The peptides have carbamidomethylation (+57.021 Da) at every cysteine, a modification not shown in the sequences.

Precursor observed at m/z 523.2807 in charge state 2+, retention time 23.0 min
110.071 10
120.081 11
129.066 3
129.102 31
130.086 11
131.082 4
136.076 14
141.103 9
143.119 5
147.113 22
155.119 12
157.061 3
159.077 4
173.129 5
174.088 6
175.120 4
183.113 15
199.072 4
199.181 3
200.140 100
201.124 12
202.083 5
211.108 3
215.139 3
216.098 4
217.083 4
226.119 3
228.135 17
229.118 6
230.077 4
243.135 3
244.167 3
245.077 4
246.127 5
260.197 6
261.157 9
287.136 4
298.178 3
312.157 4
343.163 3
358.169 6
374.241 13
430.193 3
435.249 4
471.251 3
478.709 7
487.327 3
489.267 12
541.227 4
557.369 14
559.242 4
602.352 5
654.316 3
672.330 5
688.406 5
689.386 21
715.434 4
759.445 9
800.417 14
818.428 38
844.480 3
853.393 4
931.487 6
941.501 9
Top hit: NIESIDNIK
Chance of being right: 99%
Close rivals: none in contention
Modifications: none | Formula: C44H76N12O17 | Monoisotopic mass: 1044.5451 Da | Error: +1.6 ppm | Cleavages seen: 7 of 8 | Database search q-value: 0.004 | Neutral mass: 1044.547 Da | Residues whose order the peaks leave open: N1-I2
Explained peaks:
110.071 10 ?
120.081 11 ?
129.066 3 ?
129.102 31 y1-18
130.086 11 y1-17
131.082 4 ?
136.076 14 ?
141.103 9 ?
143.119 5 ?
147.113 22 y1
155.119 12 ?
157.061 3 ?
159.077 4 ?
173.129 5 internal-SI-28
174.088 6 ?
175.120 4 ?
183.113 15 internal-SI-18
199.072 4 internal-ES-18
199.181 3 ?
200.140 100 a2
201.124 12 internal-SI
202.083 5 internal-DN-28
211.108 3 b2-17
215.139 3 internal-IE-28
216.098 4 ?
217.083 4 internal-ES
226.119 3 ?
228.135 17 b2
229.118 6 internal-ID
230.077 4 internal-DN
243.135 3 internal-IE
244.167 3 ?
245.077 4 ?
246.127 5 ?
260.197 6 y2
261.157 9 ?
287.136 4 ?
298.178 3 ?
312.157 4 ?
343.163 3 internal-IDN
358.169 6 ?
374.241 13 y3
430.193 3 internal-SIDN
435.249 4 ?
471.251 3 ?
478.709 7 ?
487.327 3 ?
489.267 12 y4
541.227 4 ?
557.369 14 ?
559.242 4 ?
602.352 5 y5
654.316 3 b6-18
672.330 5 ?
688.406 5 ?
689.386 21 y6
715.434 4 ?
759.445 9 ?
800.417 14 y7-18
818.428 38 y7
844.480 3 ?
853.393 4 ?
931.487 6 ?
941.501 9 ?
Probable co-eluting peptide: ASQAMPTVIK/2 at m/z 523.29, with 159.08 -> b2, 287.14 -> b3, 557.37 -> y5, 688.41 -> y6, 759.45 -> y7

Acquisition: The peptides result from digestion with trypsin. MS/MS fragmentation: HCD.